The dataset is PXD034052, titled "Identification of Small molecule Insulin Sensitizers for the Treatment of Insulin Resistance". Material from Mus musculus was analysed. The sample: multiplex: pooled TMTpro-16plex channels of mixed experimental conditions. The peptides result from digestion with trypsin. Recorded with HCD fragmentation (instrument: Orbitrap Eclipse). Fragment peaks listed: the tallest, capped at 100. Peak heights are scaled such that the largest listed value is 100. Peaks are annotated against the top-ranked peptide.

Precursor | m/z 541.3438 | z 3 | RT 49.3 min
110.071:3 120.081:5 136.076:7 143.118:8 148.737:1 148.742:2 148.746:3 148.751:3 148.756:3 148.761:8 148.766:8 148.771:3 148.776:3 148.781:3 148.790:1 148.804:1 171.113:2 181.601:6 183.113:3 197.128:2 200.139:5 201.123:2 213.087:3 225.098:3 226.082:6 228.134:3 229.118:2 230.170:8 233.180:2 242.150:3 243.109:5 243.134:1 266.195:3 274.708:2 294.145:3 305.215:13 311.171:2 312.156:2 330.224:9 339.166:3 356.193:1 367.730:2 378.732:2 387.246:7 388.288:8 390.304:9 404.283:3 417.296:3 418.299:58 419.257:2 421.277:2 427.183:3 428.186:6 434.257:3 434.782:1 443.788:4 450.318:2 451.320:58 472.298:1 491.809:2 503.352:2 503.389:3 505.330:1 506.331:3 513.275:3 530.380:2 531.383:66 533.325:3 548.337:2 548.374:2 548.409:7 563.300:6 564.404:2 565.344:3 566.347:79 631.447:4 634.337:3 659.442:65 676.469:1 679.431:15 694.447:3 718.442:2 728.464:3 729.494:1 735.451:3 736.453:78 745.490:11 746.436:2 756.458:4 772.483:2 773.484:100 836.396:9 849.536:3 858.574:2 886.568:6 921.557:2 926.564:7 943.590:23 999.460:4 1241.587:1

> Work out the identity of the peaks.
451.32 is y1 | 566.35 is y2 | 679.43 is y3 | 736.45 is y4 | 849.54 is y5 | 418.30 is b1 | 531.38 is b2 | 659.44 is b3 | 773.48 is b4 | 886.57 is b5 | 943.59 is b6 | 548.34 is y2-H2O | 718.44 is y4-H2O | 756.46 is b4-NH3 | 926.56 is b6-NH3 | 390.30 is a1 | 503.39 is a2 | 631.45 is a3 | 745.49 is a4 | 858.57 is a5 | 143.12 is int(IG-CO) | 171.11 is int(IG) | 200.14 is int(NI-CO) | 201.12 is int(ID-CO) | 228.13 is int(NI) | 229.12 is int(ID) | 242.15 is int(LQ) | 243.11 is int(QN) | 356.19 is int(LQN) | 305.22 is cleaved tag

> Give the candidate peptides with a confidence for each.
(tmtpro)-LLQNIGIDK(tmtpro)
Probability: 0.99

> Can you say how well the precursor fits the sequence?
The calculated m/z equals 541.3426; accordingly, the error equals +2.2 ppm.